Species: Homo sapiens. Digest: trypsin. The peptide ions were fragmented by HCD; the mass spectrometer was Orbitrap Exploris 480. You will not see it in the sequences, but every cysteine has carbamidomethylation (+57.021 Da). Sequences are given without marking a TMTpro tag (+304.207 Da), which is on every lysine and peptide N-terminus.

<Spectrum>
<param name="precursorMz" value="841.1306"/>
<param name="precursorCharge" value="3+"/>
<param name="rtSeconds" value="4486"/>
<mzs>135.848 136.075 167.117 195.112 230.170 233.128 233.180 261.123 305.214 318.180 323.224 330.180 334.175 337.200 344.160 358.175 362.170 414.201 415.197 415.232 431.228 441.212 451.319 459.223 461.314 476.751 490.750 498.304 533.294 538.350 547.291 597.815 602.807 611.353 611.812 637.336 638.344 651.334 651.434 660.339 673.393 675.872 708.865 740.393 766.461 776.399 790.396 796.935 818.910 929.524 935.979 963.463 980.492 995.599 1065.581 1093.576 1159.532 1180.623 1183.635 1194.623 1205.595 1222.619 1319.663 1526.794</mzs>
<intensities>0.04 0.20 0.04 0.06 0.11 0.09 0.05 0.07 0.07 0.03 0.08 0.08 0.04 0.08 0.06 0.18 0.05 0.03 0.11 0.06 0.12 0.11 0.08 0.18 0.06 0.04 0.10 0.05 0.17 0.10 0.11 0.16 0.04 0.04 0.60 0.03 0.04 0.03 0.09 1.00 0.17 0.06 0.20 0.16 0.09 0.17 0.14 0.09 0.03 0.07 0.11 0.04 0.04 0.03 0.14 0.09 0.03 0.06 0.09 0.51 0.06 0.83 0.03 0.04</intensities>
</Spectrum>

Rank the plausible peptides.
EKEPEEELYDLSK
Match confidence: secure, 99%

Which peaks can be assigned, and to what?
imm(Y) 136.075
cleaved tag 305.214
y1 451.319
b3^2 498.304
y2 538.350
b5^2 611.353
y3 651.434
b6^2 675.872
b7^2 740.393
y4 766.461
b8^2 796.935
y5 929.524
b10^2 935.979
b3 995.599
y10 1526.794

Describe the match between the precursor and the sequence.
A theoretical m/z of 841.1333 puts the error at -3.2 ppm.

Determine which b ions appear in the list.
b3, b5, b6, b7, b8 and b10.

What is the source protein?
Fermitin family homolog 3 (FERMT3, Q86UX7), residues 154 to 166.